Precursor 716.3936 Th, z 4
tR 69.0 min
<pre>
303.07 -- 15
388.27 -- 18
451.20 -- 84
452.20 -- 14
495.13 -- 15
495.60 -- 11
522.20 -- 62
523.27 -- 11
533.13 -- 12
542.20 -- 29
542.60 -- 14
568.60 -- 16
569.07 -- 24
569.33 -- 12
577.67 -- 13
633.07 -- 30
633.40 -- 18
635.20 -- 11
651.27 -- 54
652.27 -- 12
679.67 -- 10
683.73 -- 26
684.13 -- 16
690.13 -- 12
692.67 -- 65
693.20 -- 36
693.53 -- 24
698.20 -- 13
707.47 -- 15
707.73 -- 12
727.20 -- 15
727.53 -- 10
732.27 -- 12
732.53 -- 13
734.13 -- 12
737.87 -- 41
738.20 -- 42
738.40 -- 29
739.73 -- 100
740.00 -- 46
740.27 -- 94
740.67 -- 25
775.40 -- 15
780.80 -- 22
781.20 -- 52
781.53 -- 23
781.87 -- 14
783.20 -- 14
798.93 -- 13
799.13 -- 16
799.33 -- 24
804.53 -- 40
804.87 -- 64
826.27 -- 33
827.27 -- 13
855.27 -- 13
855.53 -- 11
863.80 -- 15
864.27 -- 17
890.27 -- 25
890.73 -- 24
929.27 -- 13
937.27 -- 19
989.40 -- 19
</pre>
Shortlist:
1. (tmtpro)-GFAFVYFENVDDAK(tmtpro)EAK(tmtpro) | 99%
Calculated monoisotopic mass: 2861.5421 Da; Mass error: +1.1 ppm; Share of listed intensity explained: 29%; Backbone bonds with an ion: 10 of 16; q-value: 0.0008; Source protein: Transformer-2 protein homolog beta (TRA2B, P62995); Location: 160-176; Neutral mass: 2861.545 Da
Assignments:
<pre>
303.07 -- 15 <?>
388.27 -- 18 <?>
451.20 -- 84 <y1>
452.20 -- 14 <y1 iso1>
495.13 -- 15 <?>
495.60 -- 11 <?>
522.20 -- 62 <y2>
523.27 -- 11 <y2 iso1>
533.13 -- 12 <?>
542.20 -- 29 <?>
542.60 -- 14 <?>
568.60 -- 16 <?>
569.07 -- 24 <?>
569.33 -- 12 <?>
577.67 -- 13 <?>
633.07 -- 30 <?>
633.40 -- 18 <?>
635.20 -- 11 <?>
651.27 -- 54 <y3>
652.27 -- 12 <y3 iso1>
679.67 -- 10 <?>
683.73 -- 26 <?>
684.13 -- 16 <?>
690.13 -- 12 <?>
692.67 -- 65 <?>
693.20 -- 36 <?>
693.53 -- 24 <?>
698.20 -- 13 <?>
707.47 -- 15 <?>
707.73 -- 12 <?>
727.20 -- 15 <b4>
727.53 -- 10 <?>
732.27 -- 12 <?>
732.53 -- 13 <?>
734.13 -- 12 <?>
737.87 -- 41 <?>
738.20 -- 42 <?>
738.40 -- 29 <?>
739.73 -- 100 <b10^2+>
740.00 -- 46 <?>
740.27 -- 94 <?>
740.67 -- 25 <?>
775.40 -- 15 <?>
780.80 -- 22 <?>
781.20 -- 52 <?>
781.53 -- 23 <?>
781.87 -- 14 <?>
783.20 -- 14 <?>
798.93 -- 13 <?>
799.13 -- 16 <?>
799.33 -- 24 <y9^2+>
804.53 -- 40 <?>
804.87 -- 64 <?>
826.27 -- 33 <b5>
827.27 -- 13 <b5 iso1>
855.27 -- 13 <?>
855.53 -- 11 <?>
863.80 -- 15 <y10^2+>
864.27 -- 17 <?>
890.27 -- 25 <b13^2+>
890.73 -- 24 <?>
929.27 -- 13 <?>
937.27 -- 19 <?>
989.40 -- 19 <b6>
</pre>

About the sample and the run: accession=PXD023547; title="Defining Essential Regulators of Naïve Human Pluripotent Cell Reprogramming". The sample comes from Homo sapiens. Dual cross-linking (DSG, formaldehyde), feeder depletion, nuclear chromatin sonication, anti-PCGF3+5 immunoprecipitation, on-bead trypsin digestion, TMT 16-plex labelling (qPLEX-RIME), Orbitrap Fusion Lumos LC-MS/MS; processed in Proteome Discoverer. Recorded for this sample: material: pluripotent stem cell chromatin; extract: anti-PCGF3+5 chromatin immunoprecipitation (RIME). Digestion of the proteins employed trypsin. Tandem mass spectra were obtained on Orbitrap Fusion Lumos by means of CID fragmentation. The fragment scans are low resolution (about ±0.5 m/z).